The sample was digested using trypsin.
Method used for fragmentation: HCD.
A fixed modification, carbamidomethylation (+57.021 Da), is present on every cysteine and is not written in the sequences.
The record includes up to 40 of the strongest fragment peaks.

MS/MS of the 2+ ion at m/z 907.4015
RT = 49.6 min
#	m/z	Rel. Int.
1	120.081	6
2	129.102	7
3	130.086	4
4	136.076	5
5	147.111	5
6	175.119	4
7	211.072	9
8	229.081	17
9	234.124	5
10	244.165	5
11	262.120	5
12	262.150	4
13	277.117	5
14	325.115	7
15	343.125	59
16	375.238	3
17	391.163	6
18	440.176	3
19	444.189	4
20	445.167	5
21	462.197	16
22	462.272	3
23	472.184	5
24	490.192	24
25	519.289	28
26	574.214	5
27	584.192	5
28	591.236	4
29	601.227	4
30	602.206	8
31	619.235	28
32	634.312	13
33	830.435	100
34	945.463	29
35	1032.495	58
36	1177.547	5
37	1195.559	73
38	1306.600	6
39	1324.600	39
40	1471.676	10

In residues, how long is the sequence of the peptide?
The peptide has 16 residues.

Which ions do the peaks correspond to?
175.119 y1 +R, 262.150 y2 +S, 375.238 y3 +I, 519.289 y5 +GS, 634.312 y6 +D, 830.435 y8 +PV, 945.463 y9 +D, 1032.495 y10 +S, 1195.559 y11 +Y, 1324.600 y12 +E, 1471.676 y13 +F, 229.081 b2 +(ac)-AD, 343.125 b3 +N, 490.192 b4 +F, 619.235 b5 +E, 1177.547 y11-H2O, 1306.600 y12-H2O, 211.072 b2-H2O, 325.115 b3-H2O, 472.184 b4-H2O, 601.227 b5-H2O, 602.206 b5-NH3, 462.197 a4, 591.236 a5, 234.124 int. NF-CO, 262.120 int. NF, 277.117 int. FE, 391.163 int. NFE, 120.081 imm F, 136.076 imm Y

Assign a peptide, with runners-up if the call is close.
(ac)-ADNFEYSDPVDGSISR
Confidence: firm, 99%

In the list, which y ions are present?
y1, y2, y3, y5, y6, y8, y9, y10, y11, y12 and y13.

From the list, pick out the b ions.
b2, b3, b4 and b5.